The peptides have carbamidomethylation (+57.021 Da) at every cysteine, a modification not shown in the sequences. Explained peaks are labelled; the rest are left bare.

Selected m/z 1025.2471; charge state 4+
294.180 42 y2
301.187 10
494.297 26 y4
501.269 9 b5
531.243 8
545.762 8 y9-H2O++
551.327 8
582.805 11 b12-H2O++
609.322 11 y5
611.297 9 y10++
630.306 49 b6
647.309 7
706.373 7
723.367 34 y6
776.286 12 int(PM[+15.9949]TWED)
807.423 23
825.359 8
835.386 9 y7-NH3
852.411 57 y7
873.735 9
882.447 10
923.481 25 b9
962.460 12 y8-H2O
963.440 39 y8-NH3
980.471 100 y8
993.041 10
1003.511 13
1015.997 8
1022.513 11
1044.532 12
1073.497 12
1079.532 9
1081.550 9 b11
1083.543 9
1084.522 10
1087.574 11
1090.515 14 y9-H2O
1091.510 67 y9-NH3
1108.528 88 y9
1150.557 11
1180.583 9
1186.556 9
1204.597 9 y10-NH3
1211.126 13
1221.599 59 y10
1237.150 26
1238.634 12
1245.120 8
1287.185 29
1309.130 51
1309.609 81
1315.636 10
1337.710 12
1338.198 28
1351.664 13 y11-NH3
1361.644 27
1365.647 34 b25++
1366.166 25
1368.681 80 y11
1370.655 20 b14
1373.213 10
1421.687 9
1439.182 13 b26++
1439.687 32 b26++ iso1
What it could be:
1. VDTGKEPPVGTTTSTQNKPM[+15.9949]TWEDIFIQQENDSIFK (confidence 0.90)
Calculated mass: 4096.9576 Da
Backbone bonds with an ion: 14 of 35
Source protein: Transcriptional regulator Kaiso (ZBTB33, Q86T24)
Position in protein: 619-654
Species: Homo sapiens
Order not shown by the fragments: V1-K5, P7-V9, G10-T11, T12-S14, T15-I25, S33-I34, F35-K36

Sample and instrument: The sample derives from Homo sapiens. Sample details: strain: U2OS; treatment: untreated; time: 0 h; extract: His10-SUMO-2 conjugate purification (denaturing). Proteins were digested with trypsin. Frag. method: HCD.